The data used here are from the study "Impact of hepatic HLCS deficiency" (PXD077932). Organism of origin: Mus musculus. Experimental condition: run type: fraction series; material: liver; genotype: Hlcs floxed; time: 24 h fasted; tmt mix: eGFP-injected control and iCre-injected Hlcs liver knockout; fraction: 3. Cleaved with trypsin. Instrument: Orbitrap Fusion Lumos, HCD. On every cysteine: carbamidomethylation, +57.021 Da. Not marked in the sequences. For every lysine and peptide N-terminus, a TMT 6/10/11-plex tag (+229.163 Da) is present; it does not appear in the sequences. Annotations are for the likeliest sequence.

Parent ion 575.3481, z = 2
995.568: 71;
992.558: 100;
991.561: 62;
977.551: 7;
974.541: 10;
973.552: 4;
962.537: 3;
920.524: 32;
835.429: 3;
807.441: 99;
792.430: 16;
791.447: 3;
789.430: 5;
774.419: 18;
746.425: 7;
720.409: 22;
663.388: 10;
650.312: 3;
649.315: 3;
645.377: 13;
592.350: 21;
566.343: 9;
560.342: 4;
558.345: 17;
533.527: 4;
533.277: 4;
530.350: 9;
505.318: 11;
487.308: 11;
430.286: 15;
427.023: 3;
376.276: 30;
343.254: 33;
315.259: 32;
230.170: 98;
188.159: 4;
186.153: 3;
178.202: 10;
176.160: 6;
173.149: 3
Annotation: y1+ 376.276, y2+ 505.318, y3+ 592.350, y4+ 663.388, y5+ 720.409, y6+ 807.441, b1+ 343.254, b2+ 430.286, b3+ 487.308, b4+ 558.345, b5+ 645.377, b6+ 774.419, y6-H2O+ 789.430, a1+ 315.259, a4+ 530.350, a6+ 746.425, prec-H2O++ 566.343, whole tag 230.170
Best candidate: ISGASEK
Confidence in the match: 0.99
Runners-up: none found
Modified residues: only the fixed ones
Chemical formula: C44[13C]8H90N10[15N]2O16
Error: +0.8 ppm
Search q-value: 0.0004
From protein: Glutamate dehydrogenase 1, mitochondrial (Glud1, P26443)
Protein's organism: Mus musculus
Neutral mass: 1148.682 Da